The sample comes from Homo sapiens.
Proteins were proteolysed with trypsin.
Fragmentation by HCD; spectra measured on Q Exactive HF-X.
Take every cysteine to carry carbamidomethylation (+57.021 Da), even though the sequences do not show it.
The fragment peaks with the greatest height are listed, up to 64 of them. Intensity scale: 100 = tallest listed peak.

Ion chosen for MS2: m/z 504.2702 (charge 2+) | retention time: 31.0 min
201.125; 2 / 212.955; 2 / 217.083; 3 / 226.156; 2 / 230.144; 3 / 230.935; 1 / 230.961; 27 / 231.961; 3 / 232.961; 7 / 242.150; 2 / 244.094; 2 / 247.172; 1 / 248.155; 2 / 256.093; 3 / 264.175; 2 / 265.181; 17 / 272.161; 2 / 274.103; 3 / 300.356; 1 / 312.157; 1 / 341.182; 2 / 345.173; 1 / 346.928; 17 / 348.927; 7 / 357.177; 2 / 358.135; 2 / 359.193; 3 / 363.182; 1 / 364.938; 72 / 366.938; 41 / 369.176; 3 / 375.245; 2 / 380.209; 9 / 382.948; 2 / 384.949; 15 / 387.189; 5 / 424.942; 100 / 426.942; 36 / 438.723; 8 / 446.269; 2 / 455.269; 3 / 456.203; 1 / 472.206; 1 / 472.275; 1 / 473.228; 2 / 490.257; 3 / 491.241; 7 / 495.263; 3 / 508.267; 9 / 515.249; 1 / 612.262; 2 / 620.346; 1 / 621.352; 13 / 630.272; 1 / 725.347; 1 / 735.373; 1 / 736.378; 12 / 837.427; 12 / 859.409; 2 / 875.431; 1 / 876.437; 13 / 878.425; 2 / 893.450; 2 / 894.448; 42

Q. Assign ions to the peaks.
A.
* 247.172 = y2-H2O
* 248.155 = y2-NH3
* 256.093 = GTD-H2O internal
* 265.181 = y2
* 272.161 = b3
* 274.103 = GTD internal
* 357.177 = DIQ internal
* 358.135 = QDN internal
* 359.193 = a4
* 363.182 = y3-NH3
* 369.176 = b4-H2O
* 380.209 = y3
* 387.189 = b4
* 438.723 = y8-H2O 2+
* 472.206 = DIQD internal
* 490.257 = y4-H2O
* 491.241 = y4-NH3
* 495.263 = prec-H2O 2+
* 508.267 = y4
* 621.352 = y5
* 725.347 = b7-H2O
* 736.378 = y6
* 837.427 = y7
* 876.437 = y8-H2O
* 894.448 = y8

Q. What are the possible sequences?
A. IGTDIQDNK[Label:2H(4)] 99%

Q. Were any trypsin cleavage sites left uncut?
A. It has none.

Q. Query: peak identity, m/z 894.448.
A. What appears at m/z 894.448 is y8, namely the last 8 residues (GTDIQDNK), charge 1+.